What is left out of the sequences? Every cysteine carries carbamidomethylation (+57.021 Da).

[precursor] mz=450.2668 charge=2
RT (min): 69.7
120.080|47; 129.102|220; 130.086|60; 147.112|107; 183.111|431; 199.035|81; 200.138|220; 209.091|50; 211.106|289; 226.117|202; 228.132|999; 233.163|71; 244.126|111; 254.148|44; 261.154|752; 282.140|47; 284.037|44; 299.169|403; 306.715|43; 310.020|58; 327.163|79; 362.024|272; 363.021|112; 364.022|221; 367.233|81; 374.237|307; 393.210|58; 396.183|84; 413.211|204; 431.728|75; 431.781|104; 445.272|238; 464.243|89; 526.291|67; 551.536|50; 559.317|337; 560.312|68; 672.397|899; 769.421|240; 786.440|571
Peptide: INLNAINK (confident)
Calculated mass: 898.5236 Da; Error: -5.1 ppm; Explained intensity: 71%; Bond coverage: 7 of 7; Taxon: Homo sapiens; Precursor neutral mass: 898.519 Da; Order not shown by the fragments: none
Annotation:
120.080|47 "?"; 129.102|220 "y1-H2O"; 130.086|60 "y1-NH3"; 147.112|107 "y1"; 183.111|431 "?"; 199.035|81 "?"; 200.138|220 "a2"; 209.091|50 "?"; 211.106|289 "b2-NH3"; 226.117|202 "?"; 228.132|999 "b2"; 233.163|71 "?"; 244.126|111 "y2-NH3"; 254.148|44 "?"; 261.154|752 "y2"; 282.140|47 "?"; 284.037|44 "?"; 299.169|403 "internal-LNA"; 306.715|43 "?"; 310.020|58 "?"; 327.163|79 "?"; 362.024|272 "?"; 363.021|112 "?"; 364.022|221 "?"; 367.233|81 "?"; 374.237|307 "y3"; 393.210|58 "?"; 396.183|84 "?"; 413.211|204 "internal-NLNA"; 431.728|75 "?"; 431.781|104 "?"; 445.272|238 "y4"; 464.243|89 "?"; 526.291|67 "b5"; 551.536|50 "?"; 559.317|337 "y5"; 560.312|68 "?"; 672.397|899 "y6"; 769.421|240 "y7-NH3"; 786.440|571 "y7"

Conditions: The sample derives from Homo sapiens. Peptides were fragmented with HCD.